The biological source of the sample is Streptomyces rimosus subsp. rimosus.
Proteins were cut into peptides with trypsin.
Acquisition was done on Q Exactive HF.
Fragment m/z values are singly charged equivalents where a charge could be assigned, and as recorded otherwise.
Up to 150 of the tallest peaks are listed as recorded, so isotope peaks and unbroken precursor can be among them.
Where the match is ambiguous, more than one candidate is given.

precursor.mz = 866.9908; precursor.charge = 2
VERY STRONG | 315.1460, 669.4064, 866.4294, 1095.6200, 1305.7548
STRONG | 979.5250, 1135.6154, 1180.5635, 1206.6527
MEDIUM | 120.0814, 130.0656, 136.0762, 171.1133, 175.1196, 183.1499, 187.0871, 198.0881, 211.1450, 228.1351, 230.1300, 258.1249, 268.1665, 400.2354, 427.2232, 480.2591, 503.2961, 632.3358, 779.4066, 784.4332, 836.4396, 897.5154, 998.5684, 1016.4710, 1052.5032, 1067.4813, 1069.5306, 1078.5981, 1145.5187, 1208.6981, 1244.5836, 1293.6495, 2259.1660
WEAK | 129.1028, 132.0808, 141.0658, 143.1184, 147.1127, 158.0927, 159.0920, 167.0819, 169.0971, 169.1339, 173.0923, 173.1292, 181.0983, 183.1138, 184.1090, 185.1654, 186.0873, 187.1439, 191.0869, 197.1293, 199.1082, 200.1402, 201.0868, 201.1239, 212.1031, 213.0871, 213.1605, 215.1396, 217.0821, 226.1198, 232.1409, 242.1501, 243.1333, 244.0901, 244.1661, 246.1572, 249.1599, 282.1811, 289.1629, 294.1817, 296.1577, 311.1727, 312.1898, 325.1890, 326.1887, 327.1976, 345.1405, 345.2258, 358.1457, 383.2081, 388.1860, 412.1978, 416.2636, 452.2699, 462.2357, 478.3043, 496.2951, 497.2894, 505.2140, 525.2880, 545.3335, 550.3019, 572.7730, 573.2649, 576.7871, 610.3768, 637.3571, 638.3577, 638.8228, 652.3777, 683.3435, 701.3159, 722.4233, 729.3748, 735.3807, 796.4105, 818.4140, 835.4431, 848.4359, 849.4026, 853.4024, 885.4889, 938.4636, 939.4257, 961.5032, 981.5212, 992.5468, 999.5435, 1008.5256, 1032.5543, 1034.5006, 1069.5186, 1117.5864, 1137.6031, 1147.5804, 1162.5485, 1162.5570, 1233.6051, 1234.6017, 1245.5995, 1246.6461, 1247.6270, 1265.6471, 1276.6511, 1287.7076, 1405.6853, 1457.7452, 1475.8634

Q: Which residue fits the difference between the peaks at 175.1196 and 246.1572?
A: The difference is 71.0376, which corresponds to alanine (A), residue mass 71.0371.

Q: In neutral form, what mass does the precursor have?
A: 1731.967 Da = 2 × (m/z − 1.00728).

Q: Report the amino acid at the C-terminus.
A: Arginine, written R.

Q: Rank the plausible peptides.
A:
1. AWGLPLPTLDPQVVAR (almost certain, 99%)

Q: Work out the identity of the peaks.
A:
1305.7548 → y_12
1095.6200 → y_10
669.4064 → y_6
315.1460 → b_3
258.1249 → b_2
183.1499 → internal-LP-CO
427.2232 → internal-PTLD
175.1196 → y_1
228.1351 → internal-QV
1208.6981 → y_11
211.1450 → internal-LP
897.5154 → y_8
784.4332 → y_7
1078.5981 → y_10-NH3
171.1133 → internal-GL
268.1665 → internal-GLP
998.5684 → y_9
230.1300 → a_2
345.2258 → y_3
159.0920 → immonium W
143.1184 → internal-GL-CO
199.1082 → internal-PT
652.3777 → y_6-NH3
197.1293 → internal-TL-H2O
525.2880 → b_5
497.2894 → a_5
1475.8634 → y_14
246.1572 → y_2
215.1396 → internal-TL
158.0927 → y_1-NH3
226.1198 → internal-PQ
325.1890 → internal-PQV
181.0983 → internal-PT-H2O
200.1402 → internal-QV-CO
187.1439 → internal-TL-CO
637.3571 → internal-PLPTLD
213.0871 → internal-DP

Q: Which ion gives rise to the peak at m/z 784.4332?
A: The signal at m/z 784.4332 corresponds to y_7, namely the last 7 residues (DPQVVAR), charge 1+.

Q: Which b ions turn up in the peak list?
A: b2, b3 and b5.